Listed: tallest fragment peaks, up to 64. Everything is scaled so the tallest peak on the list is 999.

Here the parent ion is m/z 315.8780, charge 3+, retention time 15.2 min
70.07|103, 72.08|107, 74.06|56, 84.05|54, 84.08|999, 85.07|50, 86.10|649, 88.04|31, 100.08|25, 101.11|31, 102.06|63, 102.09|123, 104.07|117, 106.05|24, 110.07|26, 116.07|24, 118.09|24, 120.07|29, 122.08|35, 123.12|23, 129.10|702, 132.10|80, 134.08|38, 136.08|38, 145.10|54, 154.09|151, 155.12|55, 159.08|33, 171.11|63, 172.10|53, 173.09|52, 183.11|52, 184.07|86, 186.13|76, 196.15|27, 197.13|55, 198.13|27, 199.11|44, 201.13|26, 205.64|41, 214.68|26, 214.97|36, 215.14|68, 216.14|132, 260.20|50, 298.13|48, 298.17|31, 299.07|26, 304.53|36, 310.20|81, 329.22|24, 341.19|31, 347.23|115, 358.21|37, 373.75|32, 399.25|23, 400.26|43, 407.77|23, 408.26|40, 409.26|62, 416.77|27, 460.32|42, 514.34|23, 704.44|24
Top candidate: KATGKISKL
Estimated probability: 90%
Alternative assignments: KTQKLSKI (5%)
Elemental formula: C42H80N12O12
Theoretical neutral mass: 944.6019 Da
Precursor error: +10.9 ppm
Intensity explained: 45%
Protein's organism: Homo sapiens
Neutral mass: 944.612 Da
Matched peaks (top candidate):
70.07|103 [n/a], 72.08|107 [n/a], 74.06|56 [Imm-T], 84.05|54 [n/a], 84.08|999 [Imm-K-NH3], 85.07|50 [n/a], 86.10|649 [Imm-L/I], 88.04|31 [n/a], 100.08|25 [n/a], 101.11|31 [a1+], 102.06|63 [n/a], 102.09|123 [n/a], 104.07|117 [n/a], 106.05|24 [n/a], 110.07|26 [n/a], 116.07|24 [n/a], 118.09|24 [n/a], 120.07|29 [n/a], 122.08|35 [n/a], 123.12|23 [n/a], 129.10|702 [n/a], 132.10|80 [y1+], 134.08|38 [n/a], 136.08|38 [n/a], 145.10|54 [n/a], 154.09|151 [n/a], 155.12|55 [n/a], 159.08|33 [n/a], 171.11|63 [n/a], 172.10|53 [n/a], 173.09|52 [n/a], 183.11|52 [b2-NH3+], 184.07|86 [n/a], 186.13|76 [n/a], 196.15|27 [n/a], 197.13|55 [n/a], 198.13|27 [n/a], 199.11|44 [n/a], 201.13|26 [n/a], 205.64|41 [n/a], 214.68|26 [n/a], 214.97|36 [n/a], 215.14|68 [n/a], 216.14|132 [n/a], 260.20|50 [y2+], 298.13|48 [n/a], 298.17|31 [n/a], 299.07|26 [n/a], 304.53|36 [n/a], 310.20|81 [precursor-NH3+++], 329.22|24 [y3-H2O+], 341.19|31 [b4-NH3+], 347.23|115 [y3+], 358.21|37 [b4+], 373.75|32 [y7++], 399.25|23 [b8-NH3++], 400.26|43 [y8-H2O++], 407.77|23 [b8++], 408.26|40 [n/a], 409.26|62 [y8++], 416.77|27 [n/a], 460.32|42 [y4+], 514.34|23 [n/a], 704.44|24 [n/a]

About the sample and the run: Sample: Homo sapiens. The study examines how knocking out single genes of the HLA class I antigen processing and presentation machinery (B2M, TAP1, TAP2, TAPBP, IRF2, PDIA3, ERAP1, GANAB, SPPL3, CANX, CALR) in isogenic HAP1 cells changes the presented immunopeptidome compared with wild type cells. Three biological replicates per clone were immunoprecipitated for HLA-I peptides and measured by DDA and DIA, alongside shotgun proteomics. Sample details: strain: HAP1; material: cultured cells; extract: HLA class I immunopeptides (W6/32 immunoprecipitation). The analysis was done without digesting the sample with a protease. Data were collected with HCD fragmentation on Q Exactive HF.